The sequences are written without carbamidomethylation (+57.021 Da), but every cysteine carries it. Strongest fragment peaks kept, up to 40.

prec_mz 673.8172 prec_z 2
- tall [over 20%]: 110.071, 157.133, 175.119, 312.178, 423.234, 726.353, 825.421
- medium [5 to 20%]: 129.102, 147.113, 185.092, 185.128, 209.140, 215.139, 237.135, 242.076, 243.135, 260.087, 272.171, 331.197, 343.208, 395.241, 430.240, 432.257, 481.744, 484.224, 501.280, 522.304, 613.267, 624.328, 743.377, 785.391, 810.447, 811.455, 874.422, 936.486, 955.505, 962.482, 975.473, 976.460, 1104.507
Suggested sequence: IEETMNQASPAR (strong, 90%)
Modified residues: none | Elemental formula: C54H91N17O21S | Calculated mass: 1345.6296 Da | Intensity explained: 27% | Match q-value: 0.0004 | Organism: Homo sapiens | Neutral mass: 1345.620 Da | Order not shown by the fragments: I1-E2, N6-Q7, P10-A11
Peak identities:
ion	m/z
y1	175.119
a2	215.139
b2	243.135
y3	343.208
y4	430.240
y5	501.280
y7-NH3	726.353
y7	743.377
y8	874.422
y9	975.473
y10	1104.507

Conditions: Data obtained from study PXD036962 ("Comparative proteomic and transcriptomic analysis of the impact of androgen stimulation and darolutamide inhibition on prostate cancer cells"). Species sampled: Homo sapiens. Conditions of this sample: strain: VCaP; material: prostate cancer cell line. Digestion protease: trypsin. The peptide ions were fragmented by HCD; the mass spectrometer was Q Exactive Plus.